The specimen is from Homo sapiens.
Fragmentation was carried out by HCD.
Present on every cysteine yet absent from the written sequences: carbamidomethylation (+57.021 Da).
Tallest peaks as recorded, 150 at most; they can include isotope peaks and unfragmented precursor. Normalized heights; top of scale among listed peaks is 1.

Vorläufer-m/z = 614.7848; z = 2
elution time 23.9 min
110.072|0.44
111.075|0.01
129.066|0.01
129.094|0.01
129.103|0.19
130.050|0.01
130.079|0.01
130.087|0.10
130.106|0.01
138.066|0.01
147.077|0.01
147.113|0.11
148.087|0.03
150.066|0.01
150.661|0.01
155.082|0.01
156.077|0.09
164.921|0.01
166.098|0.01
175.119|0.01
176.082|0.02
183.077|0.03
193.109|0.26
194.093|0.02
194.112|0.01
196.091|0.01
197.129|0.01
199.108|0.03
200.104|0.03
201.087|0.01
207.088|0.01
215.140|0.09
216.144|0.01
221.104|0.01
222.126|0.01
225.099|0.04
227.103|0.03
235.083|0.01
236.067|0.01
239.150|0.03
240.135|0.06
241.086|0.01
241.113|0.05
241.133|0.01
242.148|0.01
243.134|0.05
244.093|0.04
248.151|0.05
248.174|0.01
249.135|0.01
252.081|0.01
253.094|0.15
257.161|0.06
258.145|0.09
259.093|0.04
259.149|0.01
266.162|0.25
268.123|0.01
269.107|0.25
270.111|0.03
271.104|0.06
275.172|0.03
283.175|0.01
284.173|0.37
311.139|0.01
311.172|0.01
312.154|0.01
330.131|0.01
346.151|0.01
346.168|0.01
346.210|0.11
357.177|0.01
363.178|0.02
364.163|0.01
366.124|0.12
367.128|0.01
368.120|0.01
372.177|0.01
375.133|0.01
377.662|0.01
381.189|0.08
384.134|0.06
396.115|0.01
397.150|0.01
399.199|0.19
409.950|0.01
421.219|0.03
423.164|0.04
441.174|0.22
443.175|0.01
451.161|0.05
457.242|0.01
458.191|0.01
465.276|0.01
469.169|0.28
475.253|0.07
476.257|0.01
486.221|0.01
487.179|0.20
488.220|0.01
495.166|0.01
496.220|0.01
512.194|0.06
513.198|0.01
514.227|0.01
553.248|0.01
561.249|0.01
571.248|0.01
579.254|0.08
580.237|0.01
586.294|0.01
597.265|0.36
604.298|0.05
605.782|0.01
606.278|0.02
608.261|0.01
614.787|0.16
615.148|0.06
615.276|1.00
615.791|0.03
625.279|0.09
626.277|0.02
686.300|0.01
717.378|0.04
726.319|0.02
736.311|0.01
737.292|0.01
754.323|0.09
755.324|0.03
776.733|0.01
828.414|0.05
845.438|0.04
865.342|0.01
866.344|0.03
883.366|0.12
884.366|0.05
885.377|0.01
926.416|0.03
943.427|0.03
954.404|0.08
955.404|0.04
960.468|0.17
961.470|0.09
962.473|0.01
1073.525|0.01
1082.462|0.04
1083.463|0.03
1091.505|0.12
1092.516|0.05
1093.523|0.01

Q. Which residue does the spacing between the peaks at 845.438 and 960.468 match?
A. The spacing of 115.030 matches aspartate (D), whose residue mass is 115.027.

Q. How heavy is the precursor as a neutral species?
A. Subtract 1.00728 from the m/z and multiply the result by 2: 1227.555 Da.

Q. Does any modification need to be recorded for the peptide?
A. None.

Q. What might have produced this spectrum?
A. HMDQLEEAQK (confident, 99%)

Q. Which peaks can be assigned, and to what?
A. y1 (147.11) | y2 (275.17) | y3 (346.21) | y4 (475.25) | y5 (604.30) | y6 (717.38) | y7 (845.44) | y8 (960.47) | y9 (1091.51) | b2 (269.11) | b3 (384.13) | b4 (512.19) | b5 (625.28) | b6 (754.32) | b6(2+) (377.66) | b7 (883.37) | b8 (954.40) | b9 (1082.46) | y1-18 (129.10) | y1-17 (130.09) | y2-18 (257.16) | y2-17 (258.15) | y4-18 (457.24) | y7-17 (828.41) | b3-18 (366.12) | b4-17 (495.17) | b6-18 (736.31) | b6-17 (737.29) | b7-17 (866.34) | a2 (241.11) | parent-18(2+) (605.78) | parent-17(2+) (606.28) | parent(2+) (614.79) | EEA internal (330.13) | DQL internal (357.18) | LEE internal (372.18) | MDQ internal (375.13) | EEAQ internal (458.19) | DQLE internal (486.22) | MDQL internal (488.22) | Imm-H (110.07) | Imm-H+i (111.08) | y2-17+i (259.15) | b2+i (270.11) | b3-18+i (367.13) | y4+i (476.26) | b4+i (513.20) | b5+i (626.28) | b6+i (755.32) | b7+i (884.37) | b7+2i (885.38) | b8+i (955.40) | y8+i (961.47) | y8+2i (962.47) | b9+i (1083.46) | y9+i (1092.52) | y9+2i (1093.52)

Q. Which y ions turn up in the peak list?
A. y1, y2, y3, y4, y5, y6, y7, y8 and y9.